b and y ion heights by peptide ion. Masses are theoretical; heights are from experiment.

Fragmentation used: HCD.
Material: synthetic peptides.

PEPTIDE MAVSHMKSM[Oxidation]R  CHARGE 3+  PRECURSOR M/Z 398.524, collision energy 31
175.119,46% y1
203.085,29% b2
403.194,71% y6^2+
409.186,27% y3
446.710,84% y7^2+
496.244,51% y8^2+
526.244,11% b5
531.763,100% y9^2+
537.281,45% y4
668.322,60% y5
805.381,9% y6
892.413,17% y7

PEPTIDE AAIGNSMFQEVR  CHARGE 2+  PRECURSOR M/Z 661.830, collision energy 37
143.081,14% b2
175.119,36% y1
274.187,30% y2
313.187,61% b4
403.230,12% y3
531.289,15% y4
678.357,40% y5
809.397,29% y6
896.429,38% y7
1010.472,23% y8
1067.494,100% y9
1180.578,6% y10

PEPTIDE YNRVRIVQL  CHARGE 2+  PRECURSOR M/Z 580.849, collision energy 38
132.102,31% y1
260.160,24% y2
278.114,20% b2
345.196,100% b5^2+
359.229,5% y3
401.738,24% b6^2+
434.215,28% b3
442.295,15% y7^2+
451.272,45% b7^2+
499.317,22% y8^2+
515.301,40% b8^2+
533.283,11% b4
628.414,29% y5
689.384,7% b5
727.482,55% y6
802.468,2% b6
901.537,10% b7